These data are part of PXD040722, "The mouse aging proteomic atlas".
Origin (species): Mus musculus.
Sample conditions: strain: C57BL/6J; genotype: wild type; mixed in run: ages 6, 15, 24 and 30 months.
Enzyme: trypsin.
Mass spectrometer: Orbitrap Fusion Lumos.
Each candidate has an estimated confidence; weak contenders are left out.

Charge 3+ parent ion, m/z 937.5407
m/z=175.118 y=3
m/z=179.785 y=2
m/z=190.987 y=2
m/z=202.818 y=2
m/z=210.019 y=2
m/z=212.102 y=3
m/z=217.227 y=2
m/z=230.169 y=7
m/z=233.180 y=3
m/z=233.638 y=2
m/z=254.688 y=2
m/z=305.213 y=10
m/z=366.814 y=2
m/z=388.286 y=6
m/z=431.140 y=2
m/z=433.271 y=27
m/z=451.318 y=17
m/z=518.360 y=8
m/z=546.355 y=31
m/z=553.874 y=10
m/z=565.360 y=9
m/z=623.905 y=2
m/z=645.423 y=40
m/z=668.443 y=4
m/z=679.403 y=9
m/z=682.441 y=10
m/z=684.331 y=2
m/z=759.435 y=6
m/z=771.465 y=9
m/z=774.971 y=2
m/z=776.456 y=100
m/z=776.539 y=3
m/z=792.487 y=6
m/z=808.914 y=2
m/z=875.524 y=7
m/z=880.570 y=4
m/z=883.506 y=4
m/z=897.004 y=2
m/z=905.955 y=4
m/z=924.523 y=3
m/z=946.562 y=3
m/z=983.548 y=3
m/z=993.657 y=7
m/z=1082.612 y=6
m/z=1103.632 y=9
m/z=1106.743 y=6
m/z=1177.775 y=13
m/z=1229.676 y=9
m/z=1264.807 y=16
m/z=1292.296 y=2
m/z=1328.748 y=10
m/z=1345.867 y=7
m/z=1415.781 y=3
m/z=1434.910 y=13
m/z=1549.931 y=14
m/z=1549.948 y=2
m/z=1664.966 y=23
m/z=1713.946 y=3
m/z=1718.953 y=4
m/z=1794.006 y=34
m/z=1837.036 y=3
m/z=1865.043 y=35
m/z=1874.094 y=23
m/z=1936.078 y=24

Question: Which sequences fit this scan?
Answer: [+304.2071]-E[+14.0157]K[+304.2071]LIASVADDEAAVPNNK[+304.2071]
Chance of being right: 0.90

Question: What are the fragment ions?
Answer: y1 (451.318) | y2 (565.360) | y3 (679.403) | y4 (776.456) | y5 (875.524) | y6 (946.562) | b2 (880.570) | b3 (993.657) | b4 (1106.743) | b4(2+) (553.874) | b5 (1177.775) | b6 (1264.807) | b7(2+) (682.441) | b8 (1434.910) | b9 (1549.948) | b10 (1664.966) | b11 (1794.006) | b12 (1865.043) | b13 (1936.078) | y4-17 (759.435) | b6-18(2+) (623.905) | b7-18 (1345.867) | int PN (212.102) | int ADDE (431.140) | whole tag (305.213)

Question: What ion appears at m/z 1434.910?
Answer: The identity of the m/z 1434.910 peak is b8: the first 8 residues (EKLIASVA), charge 1+.

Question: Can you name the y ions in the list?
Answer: y1, y2, y3, y4, y5 and y6.

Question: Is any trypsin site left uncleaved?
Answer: Yes, 1; the enzyme did not cut after K2.